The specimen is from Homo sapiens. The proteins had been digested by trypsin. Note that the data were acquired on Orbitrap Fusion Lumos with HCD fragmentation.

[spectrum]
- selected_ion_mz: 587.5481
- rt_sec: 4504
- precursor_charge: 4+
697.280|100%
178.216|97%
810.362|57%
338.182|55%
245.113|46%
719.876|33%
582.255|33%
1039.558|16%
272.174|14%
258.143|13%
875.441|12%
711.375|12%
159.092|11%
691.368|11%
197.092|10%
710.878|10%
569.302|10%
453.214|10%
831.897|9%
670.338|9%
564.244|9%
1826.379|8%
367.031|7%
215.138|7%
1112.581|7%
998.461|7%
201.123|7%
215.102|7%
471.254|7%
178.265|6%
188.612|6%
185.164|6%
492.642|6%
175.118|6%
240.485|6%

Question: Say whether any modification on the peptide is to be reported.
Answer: Yes, specifically a diglycine remnant of ubiquitin on K6.

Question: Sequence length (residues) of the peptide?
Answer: Residue count: 21.

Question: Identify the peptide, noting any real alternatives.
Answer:
#1 SGLAAK(gg)HFIDVGAGVIDEDYR	almost certain, 99%

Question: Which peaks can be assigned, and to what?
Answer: y1+ (175.118) | internal-DV (215.102) | b3+ (258.143) | y2+ (338.182) | y3+ (453.214) | y4-H2O+ (564.244) | y4+ (582.255) | b13++ (691.368) | y5+ (697.280) | b14-H2O++ (710.878) | b14-NH3++ (711.375) | b14++ (719.876) | y6+ (810.362) | b9+ (1039.558)

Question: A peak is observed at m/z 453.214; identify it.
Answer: You are looking at y3+ at m/z 453.214, which corresponds to the last 3 residues (DYR), charge 1+.

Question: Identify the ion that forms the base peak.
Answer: m/z 697.280: y5+, the last 5 residues (DEDYR), charge 1+.

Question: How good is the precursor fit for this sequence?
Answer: Taking 587.5474 as the calculated m/z, the error equals +1.2 ppm.

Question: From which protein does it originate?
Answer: Deoxyuridine 5'-triphosphate nucleotidohydrolase, mitochondrial (DUT, P33316), residues 174 to 194.